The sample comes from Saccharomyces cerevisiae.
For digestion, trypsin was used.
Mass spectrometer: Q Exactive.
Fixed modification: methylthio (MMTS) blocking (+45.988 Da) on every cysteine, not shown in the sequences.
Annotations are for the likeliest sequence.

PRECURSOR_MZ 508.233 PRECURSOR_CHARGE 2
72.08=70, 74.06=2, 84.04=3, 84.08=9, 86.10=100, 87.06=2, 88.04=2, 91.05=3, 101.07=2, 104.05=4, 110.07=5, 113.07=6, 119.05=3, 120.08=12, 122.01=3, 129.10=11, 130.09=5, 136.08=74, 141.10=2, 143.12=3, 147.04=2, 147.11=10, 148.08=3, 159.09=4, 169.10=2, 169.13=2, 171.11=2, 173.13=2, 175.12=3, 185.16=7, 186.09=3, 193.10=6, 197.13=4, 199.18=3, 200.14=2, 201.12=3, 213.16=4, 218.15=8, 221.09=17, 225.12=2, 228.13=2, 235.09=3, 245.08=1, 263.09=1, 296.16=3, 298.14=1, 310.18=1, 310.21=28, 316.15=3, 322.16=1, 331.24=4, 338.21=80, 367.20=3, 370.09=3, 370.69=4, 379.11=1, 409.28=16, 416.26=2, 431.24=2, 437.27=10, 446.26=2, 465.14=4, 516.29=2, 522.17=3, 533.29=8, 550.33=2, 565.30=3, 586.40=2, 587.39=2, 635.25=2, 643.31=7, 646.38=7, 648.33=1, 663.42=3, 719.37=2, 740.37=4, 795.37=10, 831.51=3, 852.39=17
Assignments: 84.08: imm. K-NH3, 86.10: imm. L/I, 88.04: imm. D, 129.10: y1-H2O, 130.09: y1-NH3, 136.08: imm. Y, 147.11: y1, 193.10: a2, 200.14: y2-H2O, 201.12: y2-NH3, 218.15: y2, 221.09: b2, 235.09: internal CL-CO, 263.09: internal CL, 298.14: internal LSD-H2O, 316.15: internal LSD, 331.24: y3, 370.09: b3, 446.26: y4, 465.14: internal CLSD, 533.29: y5, 646.38: y6, 795.37: y7, 852.39: y8
Candidate sequences:
1) YGCLSDIAK: 99%
Molecular formula: C43H70N10O14S2; Explained intensity: 47%; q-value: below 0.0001; Protein match: Protein PBP4 (PBP4, Q07362); Neutral mass: 1014.451 Da; Stretches of unproven order: none